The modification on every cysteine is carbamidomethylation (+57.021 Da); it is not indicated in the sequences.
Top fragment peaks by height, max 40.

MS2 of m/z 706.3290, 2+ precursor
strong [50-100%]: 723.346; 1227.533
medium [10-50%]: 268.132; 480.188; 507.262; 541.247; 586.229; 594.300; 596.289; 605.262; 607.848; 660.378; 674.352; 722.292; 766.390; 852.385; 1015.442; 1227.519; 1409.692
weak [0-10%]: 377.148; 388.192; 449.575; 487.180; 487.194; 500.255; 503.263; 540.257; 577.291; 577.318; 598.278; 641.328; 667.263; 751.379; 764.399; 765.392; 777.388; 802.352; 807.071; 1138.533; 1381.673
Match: ALPDYEESGFQR
Assignment confidence: 99%
Calculated mass: 1410.6416 Da; Error: +1.3 ppm; Backbone bonds with an ion: 6 of 11; Protein's organism: Schizosaccharomyces pombe; Measured neutral mass: 1410.643 Da
Identified fragments:
  507.262 y4
  594.300 y5
  723.346 y6
  852.385 y7
  1015.442 y8
  1227.533 y10
  605.262 y10-H2O^2

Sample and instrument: Sample: Schizosaccharomyces pombe 927. Anti-cMyc immunoprecipitation from mitochondria (Mg2+), short SDS-PAGE migration, Coomassie staining, in-gel trypsin digestion; nanoElute C18 Aurora column 100 min gradient, timsTOF Pro PASEF DDA, m/z 100-1700. Experimental condition: material: mitochondria; extract: anti-cMyc immunoprecipitate. The proteins were cleaved with trypsin. Instrument used: timsTOF Pro.